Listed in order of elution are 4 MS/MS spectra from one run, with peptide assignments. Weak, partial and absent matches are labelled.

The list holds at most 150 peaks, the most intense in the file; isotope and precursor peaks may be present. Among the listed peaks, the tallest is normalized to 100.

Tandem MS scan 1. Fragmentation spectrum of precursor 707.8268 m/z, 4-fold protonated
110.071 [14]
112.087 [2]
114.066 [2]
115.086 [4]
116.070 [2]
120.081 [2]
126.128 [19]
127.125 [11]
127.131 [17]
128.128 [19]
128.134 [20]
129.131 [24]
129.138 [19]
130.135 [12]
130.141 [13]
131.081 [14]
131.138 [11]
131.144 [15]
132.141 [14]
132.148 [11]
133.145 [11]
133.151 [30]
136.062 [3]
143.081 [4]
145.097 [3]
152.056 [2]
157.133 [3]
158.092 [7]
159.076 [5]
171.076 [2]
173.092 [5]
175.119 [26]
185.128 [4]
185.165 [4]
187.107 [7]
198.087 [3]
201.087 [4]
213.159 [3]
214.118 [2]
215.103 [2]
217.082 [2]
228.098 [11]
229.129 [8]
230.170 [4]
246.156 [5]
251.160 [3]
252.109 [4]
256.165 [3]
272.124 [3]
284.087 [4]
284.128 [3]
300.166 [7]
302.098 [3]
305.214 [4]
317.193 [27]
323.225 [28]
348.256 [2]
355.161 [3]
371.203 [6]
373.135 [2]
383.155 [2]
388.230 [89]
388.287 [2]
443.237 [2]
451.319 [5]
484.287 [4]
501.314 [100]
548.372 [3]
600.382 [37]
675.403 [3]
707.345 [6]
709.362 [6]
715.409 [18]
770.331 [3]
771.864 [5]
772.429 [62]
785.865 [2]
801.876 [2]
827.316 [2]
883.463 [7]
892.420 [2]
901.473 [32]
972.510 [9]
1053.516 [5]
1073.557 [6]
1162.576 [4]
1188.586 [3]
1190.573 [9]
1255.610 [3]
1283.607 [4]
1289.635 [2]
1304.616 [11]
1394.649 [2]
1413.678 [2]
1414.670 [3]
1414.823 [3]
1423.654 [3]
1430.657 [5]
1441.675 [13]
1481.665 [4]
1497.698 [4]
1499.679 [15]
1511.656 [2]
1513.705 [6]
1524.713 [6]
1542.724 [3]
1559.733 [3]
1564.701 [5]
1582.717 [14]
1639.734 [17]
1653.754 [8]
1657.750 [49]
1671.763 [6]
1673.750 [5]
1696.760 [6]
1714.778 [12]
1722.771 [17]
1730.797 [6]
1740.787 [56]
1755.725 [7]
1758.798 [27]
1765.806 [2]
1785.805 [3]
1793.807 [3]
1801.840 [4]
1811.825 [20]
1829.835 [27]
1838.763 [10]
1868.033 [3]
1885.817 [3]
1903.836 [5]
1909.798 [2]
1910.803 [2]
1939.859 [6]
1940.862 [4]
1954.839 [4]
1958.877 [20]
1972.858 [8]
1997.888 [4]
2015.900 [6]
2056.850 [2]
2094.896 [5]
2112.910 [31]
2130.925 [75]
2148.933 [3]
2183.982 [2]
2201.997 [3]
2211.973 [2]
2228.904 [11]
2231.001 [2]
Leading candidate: (+304.21)-SAS(+79.97)TESGFHNHTDTAEGDVLAAAR, 0.35 / (+304.21)-SASTES(+79.97)GFHNHTDTAEGDVLAAAR, 0.20 / (+304.21)-SAST(+79.97)ESGFHNHTDTAEGDVLAAAR, 0.20 / (+304.21)-S(+79.97)ASTESGFHNHTDTAEGDVLAAAR, 0.20
Same sequence; the site is what is uncertain.
Source protein: Amyloid-beta A4 precursor protein-binding family A member 1 (Apba1, O35430)
Neutral mass: 2827.278 Da
Matched peaks, taking the likeliest candidate: 110.07 is Imm-H, 112.09 is Imm-R-NH3, 115.09 is int(AA-CO), 120.08 is Imm-F, 126.13 is reporter, 127.13 is reporter, 127.13 is reporter, 128.13 is reporter, 128.13 is reporter, 129.13 is reporter, 129.14 is reporter, 130.14 is reporter, 130.14 is reporter, 131.14 is reporter, 131.14 is reporter, 132.14 is reporter, 132.15 is reporter, 133.15 is reporter, 133.15 is reporter, 143.08 is int(AA), 145.10 is int(TA-CO), 157.13 is int(LA-CO), 158.09 is y1-NH3, 173.09 is int(TA), 175.12 is y1, 185.13 is int(LA), 185.17 is int(VL-CO), 187.11 is int(DV-CO), 201.09 is int(AE), 213.16 is int(VL), 214.12 is int(AAA), 215.10 is int(DV), 217.08 is int(ES), 229.13 is y2-NH3, 246.16 is y2, 251.16 is y5 2+, 252.11 is int(HN), 256.17 is int(LAA), 272.12 is int(GDV), 284.09 is int(EGD-H2O), 300.17 is y3-NH3, 302.10 is int(EGD), 305.21 is tag ion, 317.19 is y3, 371.20 is y4-NH3, 373.14 is int(AEGD), 388.23 is y4, 484.29 is y5-NH3, 501.31 is y5, 600.38 is y6, 715.41 is y7, 770.33 is b11 2+, 771.86 is b12-H3PO4 2+, 772.43 is y8, 883.46 is y9-H2O, 901.47 is y9, 972.51 is y10, 1053.52 is b8-H3PO4, 1073.56 is y11, 1188.59 is y12, 1190.57 is b9-H3PO4, 1289.64 is y13, 1304.62 is b10-H3PO4, 1441.68 is b11-H3PO4, 1542.72 is b12-H3PO4, 1657.75 is b13-H3PO4, 1755.73 is b13, 1758.80 is b14-H3PO4, 1829.84 is b15-H3PO4, 1838.76 is b14-H2O, 1909.80 is b15-H2O, 1910.80 is b15-H2O isotope, 1958.88 is b16-H3PO4, 2015.90 is b17-H3PO4, 2056.85 is b16, 2130.93 is b18-H3PO4, 2228.90 is b18

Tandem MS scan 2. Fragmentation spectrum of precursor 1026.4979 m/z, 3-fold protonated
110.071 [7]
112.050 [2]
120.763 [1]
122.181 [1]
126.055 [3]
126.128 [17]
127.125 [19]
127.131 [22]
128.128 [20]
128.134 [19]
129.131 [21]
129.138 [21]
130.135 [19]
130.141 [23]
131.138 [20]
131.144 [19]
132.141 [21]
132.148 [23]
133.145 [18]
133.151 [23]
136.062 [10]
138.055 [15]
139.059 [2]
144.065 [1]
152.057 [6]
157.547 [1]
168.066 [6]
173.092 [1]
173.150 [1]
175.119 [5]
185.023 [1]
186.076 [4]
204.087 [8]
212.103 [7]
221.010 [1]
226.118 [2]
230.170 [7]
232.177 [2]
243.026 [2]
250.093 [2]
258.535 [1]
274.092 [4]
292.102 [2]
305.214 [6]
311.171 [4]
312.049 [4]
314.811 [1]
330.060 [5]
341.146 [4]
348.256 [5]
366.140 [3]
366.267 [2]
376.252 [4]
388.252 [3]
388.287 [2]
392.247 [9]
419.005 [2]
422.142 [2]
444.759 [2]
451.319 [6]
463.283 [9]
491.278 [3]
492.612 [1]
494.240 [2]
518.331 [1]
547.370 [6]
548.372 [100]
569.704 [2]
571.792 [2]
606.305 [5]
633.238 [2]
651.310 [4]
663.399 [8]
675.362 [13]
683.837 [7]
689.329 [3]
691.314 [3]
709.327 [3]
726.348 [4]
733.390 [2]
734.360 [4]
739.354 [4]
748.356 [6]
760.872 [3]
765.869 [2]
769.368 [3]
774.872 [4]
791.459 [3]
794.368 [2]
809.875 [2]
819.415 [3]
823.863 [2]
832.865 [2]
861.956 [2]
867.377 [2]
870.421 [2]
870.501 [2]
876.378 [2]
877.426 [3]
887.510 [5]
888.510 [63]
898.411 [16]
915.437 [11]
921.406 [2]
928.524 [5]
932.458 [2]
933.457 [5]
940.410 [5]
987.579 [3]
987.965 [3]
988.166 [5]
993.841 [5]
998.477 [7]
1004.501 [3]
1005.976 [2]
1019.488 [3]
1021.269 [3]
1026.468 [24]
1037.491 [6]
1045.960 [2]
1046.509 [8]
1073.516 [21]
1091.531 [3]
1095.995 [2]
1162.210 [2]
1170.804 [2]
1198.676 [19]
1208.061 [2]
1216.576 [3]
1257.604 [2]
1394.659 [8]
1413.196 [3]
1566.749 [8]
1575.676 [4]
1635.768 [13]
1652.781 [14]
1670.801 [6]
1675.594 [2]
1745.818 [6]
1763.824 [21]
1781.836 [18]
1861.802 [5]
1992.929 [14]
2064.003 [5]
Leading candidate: (+304.21)-SAPDGSNASPS(+79.97)HTASQPNVPQDPK(+304.21), 0.50 / (+304.21)-SAPDGSNAS(+79.97)PSHTASQPNVPQDPK(+304.21), 0.45
Same sequence; the site is what is uncertain.
Source protein: RING-type E3 ubiquitin transferase (Dzip3, D4A1V8)
Neutral mass: 3076.472 Da
Matched peaks, taking the likeliest candidate: 110.07 is Imm-H, 126.13 is reporter, 127.13 is reporter, 127.13 is reporter, 128.13 is reporter, 128.13 is reporter, 129.13 is reporter, 129.14 is reporter, 130.14 is reporter, 130.14 is reporter, 131.14 is reporter, 131.14 is reporter, 132.14 is reporter, 132.15 is reporter, 133.15 is reporter, 133.15 is reporter, 173.09 is int(TA), 212.10 is int(PN), 226.12 is int(QP), 305.21 is tag ion, 311.17 is int(PNV), 341.15 is int(PQD), 392.25 is b1, 444.76 is y5 2+, 451.32 is y1, 463.28 is b2, 548.37 is y2, 651.31 is int(PNVPQD), 663.40 is y3, 675.36 is b4, 748.36 is b13-H3PO4 2+, 791.46 is y4, 819.42 is b6, 823.86 is b14-H2O 2+, 832.87 is b14 2+, 861.96 is y13 2+, 867.38 is b15-H2O 2+, 870.50 is y5-H2O, 876.38 is b15 2+, 888.51 is y5, 933.46 is b7, 940.41 is b16 2+, 987.58 is y6, 993.84 is precursor-H3PO4 3+, 1004.50 is b8, 1037.49 is y16 2+, 1045.96 is b18 2+, 1046.51 is b19-H3PO4 2+, 1073.52 is b9-H2O, 1091.53 is b9, 1198.68 is y8, 1216.58 is b22-H3PO4 2+, 1257.60 is b11-H3PO4, 1394.66 is b12-H3PO4, 1566.75 is b14-H3PO4, 1575.68 is b13-H2O, 1781.84 is b16-H3PO4, 1861.80 is b16-H2O, 1992.93 is b18-H3PO4

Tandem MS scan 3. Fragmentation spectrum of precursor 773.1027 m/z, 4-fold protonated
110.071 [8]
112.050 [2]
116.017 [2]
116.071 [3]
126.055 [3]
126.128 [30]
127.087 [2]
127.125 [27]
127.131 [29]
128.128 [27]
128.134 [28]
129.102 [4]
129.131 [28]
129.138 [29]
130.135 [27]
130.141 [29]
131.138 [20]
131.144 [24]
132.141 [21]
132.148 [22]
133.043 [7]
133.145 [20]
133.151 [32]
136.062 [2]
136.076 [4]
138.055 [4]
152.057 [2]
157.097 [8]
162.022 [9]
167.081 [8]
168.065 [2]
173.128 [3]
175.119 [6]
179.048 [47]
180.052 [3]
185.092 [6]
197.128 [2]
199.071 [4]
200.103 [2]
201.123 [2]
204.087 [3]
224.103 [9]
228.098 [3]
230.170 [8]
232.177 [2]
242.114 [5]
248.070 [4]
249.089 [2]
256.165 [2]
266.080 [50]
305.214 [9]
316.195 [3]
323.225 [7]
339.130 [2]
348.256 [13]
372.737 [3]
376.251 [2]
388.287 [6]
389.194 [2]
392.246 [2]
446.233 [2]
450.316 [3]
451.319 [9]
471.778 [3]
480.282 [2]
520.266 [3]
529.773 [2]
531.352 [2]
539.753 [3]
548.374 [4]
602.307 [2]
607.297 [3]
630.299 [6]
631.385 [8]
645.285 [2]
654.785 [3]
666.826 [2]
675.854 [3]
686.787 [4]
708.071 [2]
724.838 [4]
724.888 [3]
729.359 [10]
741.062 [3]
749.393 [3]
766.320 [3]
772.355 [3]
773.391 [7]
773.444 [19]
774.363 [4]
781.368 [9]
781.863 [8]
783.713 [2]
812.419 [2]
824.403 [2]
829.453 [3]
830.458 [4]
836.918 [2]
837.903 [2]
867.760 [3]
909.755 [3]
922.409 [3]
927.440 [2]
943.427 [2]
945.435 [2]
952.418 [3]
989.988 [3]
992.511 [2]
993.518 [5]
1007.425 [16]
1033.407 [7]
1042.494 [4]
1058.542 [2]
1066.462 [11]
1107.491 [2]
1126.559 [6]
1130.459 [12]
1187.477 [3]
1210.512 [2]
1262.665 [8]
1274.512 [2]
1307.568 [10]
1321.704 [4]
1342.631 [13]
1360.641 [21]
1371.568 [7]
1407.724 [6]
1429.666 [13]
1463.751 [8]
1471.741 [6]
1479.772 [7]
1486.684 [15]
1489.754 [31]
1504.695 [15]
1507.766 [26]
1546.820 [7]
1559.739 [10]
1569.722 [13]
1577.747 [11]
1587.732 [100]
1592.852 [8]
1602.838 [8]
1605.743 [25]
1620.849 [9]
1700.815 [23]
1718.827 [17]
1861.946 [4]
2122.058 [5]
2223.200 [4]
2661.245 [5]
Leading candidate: (+304.21)-SRT(+79.97)LSQSSESGTLPSGPPGHTM(+15.99)EVSC(+57.02), 0.60 / (+304.21)-S(+79.97)RTLSQSSESGTLPSGPPGHTM(+15.99)EVSC(+57.02), 0.30
Same sequence; the site is what is uncertain.
Source protein: Protein NDRG2 (Ndrg2, Q8VBU2)
Neutral mass: 3088.382 Da
Matched peaks, taking the likeliest candidate: 110.07 is Imm-H, 126.13 is reporter, 127.13 is reporter, 127.13 is reporter, 128.13 is reporter, 128.13 is reporter, 129.13 is reporter, 129.14 is reporter, 130.14 is reporter, 130.14 is reporter, 131.14 is reporter, 131.14 is reporter, 132.14 is reporter, 132.15 is reporter, 133.04 is Imm-C(cam), 133.15 is reporter, 133.15 is reporter, 157.10 is int(PS-CO), 167.08 is int(PS-H2O), 173.13 is int(LS-CO), 179.05 is y1, 180.05 is y1 isotope, 185.09 is int(PS), 201.12 is int(LS), 224.10 is int(PSG-H2O), 242.11 is int(PSG), 248.07 is y2-H2O, 249.09 is int(TM(+15.99)), 266.08 is y2, 305.21 is tag ion, 316.20 is b3-H3PO4 2+, 372.74 is b4-H3PO4 2+, 389.19 is int(PPGH), 392.25 is b1, 480.28 is b6-H3PO4 2+, 520.27 is b6-H2O 2+, 607.30 is b8-H2O 2+, 631.39 is b3-H3PO4, 729.36 is b3, 1033.41 is y9, 1066.46 is y10-CH4SO, 1126.56 is b7-H2O, 1130.46 is y10, 1187.48 is y11, 1210.51 is y12-CH4SO, 1262.67 is b9-H3PO4, 1274.51 is y12, 1307.57 is y13-CH4SO, 1342.63 is b9-H2O, 1360.64 is b9, 1371.57 is y13, 1429.67 is b10-H2O, 1486.68 is b11-H2O, 1504.70 is b11, 1507.77 is b12-H3PO4, 1577.75 is a12, 1587.73 is b12-H2O, 1605.74 is b12, 1620.85 is b13-H3PO4, 1700.82 is b13-H2O, 1718.83 is b13, 1861.95 is b16-H3PO4, 2661.25 is b23-CH4SO

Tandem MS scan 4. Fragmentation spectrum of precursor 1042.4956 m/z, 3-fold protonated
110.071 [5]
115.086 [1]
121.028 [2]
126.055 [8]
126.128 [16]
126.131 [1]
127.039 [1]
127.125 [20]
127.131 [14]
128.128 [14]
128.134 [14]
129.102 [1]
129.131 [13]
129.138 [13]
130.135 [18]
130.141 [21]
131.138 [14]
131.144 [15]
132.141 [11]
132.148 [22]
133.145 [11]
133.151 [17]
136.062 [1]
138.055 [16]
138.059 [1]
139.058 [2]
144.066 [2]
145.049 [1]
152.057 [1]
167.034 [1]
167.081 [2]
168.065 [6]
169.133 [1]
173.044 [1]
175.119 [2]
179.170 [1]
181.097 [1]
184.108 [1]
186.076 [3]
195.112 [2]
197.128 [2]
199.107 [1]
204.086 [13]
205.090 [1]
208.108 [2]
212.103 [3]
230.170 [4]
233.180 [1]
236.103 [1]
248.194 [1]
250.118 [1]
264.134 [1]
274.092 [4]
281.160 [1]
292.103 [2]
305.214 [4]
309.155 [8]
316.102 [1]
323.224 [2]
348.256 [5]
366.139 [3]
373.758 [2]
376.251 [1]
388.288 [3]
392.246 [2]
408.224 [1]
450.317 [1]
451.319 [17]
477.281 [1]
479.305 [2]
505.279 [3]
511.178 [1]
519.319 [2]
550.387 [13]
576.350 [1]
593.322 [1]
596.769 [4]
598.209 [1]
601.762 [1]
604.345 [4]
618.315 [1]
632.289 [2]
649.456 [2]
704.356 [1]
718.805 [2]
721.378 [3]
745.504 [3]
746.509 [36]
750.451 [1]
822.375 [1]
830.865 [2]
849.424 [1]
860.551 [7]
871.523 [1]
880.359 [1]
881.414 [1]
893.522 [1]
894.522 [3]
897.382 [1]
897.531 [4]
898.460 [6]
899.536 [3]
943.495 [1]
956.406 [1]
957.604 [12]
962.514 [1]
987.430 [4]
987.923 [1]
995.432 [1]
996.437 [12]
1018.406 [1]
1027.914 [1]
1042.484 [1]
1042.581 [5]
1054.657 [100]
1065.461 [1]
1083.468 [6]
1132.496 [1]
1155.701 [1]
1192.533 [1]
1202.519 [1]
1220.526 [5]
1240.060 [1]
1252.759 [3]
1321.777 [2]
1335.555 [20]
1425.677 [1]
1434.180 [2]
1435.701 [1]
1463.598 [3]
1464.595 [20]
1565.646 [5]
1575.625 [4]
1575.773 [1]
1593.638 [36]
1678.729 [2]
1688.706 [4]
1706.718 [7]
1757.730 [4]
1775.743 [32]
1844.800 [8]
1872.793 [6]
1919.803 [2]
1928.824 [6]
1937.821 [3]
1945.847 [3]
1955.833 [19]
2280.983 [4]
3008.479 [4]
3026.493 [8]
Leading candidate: (+304.21)-SNSQC(+57.02)DSHDEEIS(+79.97)PTPPNPVVK(+304.21), 0.99
Molecular formula: C116[13C]14H208N31[15N]4O49PS
Precursor error: -0.6 ppm
Cleavages seen: 20 of 21
Neutral mass: 3124.465 Da
Matched peaks: 110.07 is Imm-H, 126.13 is reporter, 126.13 is reporter, 127.13 is reporter, 127.13 is reporter, 128.13 is reporter, 128.13 is reporter, 129.13 is reporter, 129.14 is reporter, 130.14 is reporter, 130.14 is reporter, 131.14 is reporter, 131.14 is reporter, 132.14 is reporter, 132.15 is reporter, 133.15 is reporter, 133.15 is reporter, 169.13 is int(PV-CO), 181.10 is int(PT-H2O), 184.11 is int(PN-CO), 195.11 is int(PP), 197.13 is int(PV), 199.11 is int(PT), 212.10 is int(PN), 305.21 is tag ion, 309.16 is int(PPN), 373.76 is y4 2+, 392.25 is b1, 408.22 is int(PNPV), 451.32 is y1, 479.31 is y6 2+, 505.28 is int(PPNPV), 511.18 is int(HDEE), 519.32 is y7-NH3 2+, 550.39 is y2, 593.32 is b3, 601.76 is b8-H2O 2+, 604.35 is int(PPNPVV), 649.46 is y3, 704.36 is b4-NH3, 721.38 is b4, 746.51 is y4, 860.55 is y5, 881.41 is b5, 957.60 is y6, 987.43 is b15-H3PO4 2+, 987.92 is b15-H3PO4 2+ isotope, 996.44 is b6, 1054.66 is y7, 1065.46 is b7-H2O, 1083.47 is b7, 1155.70 is y8, 1192.53 is a8, 1202.52 is b8-H2O, 1220.53 is b8, 1252.76 is y9, 1321.78 is y10-H3PO4, 1335.56 is b9, 1464.60 is b10, 1565.65 is a11, 1575.63 is b11-H2O, 1593.64 is b11, 1678.73 is a12, 1688.71 is b12-H2O, 1706.72 is b12, 1775.74 is b13-H3PO4, 1872.79 is b14-H3PO4

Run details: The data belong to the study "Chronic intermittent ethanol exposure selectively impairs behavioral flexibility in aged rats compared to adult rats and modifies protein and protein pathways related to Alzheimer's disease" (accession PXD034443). This sample is of Rattus norvegicus origin. Sample details: material: hippocampus; time: aged (70 weeks old at start); extract: phosphopeptide enrichment; tmt mix: ethanol gavage and water gavage rats; fraction: 4. Digestion protease: trypsin. The measurements were made on Q Exactive HF.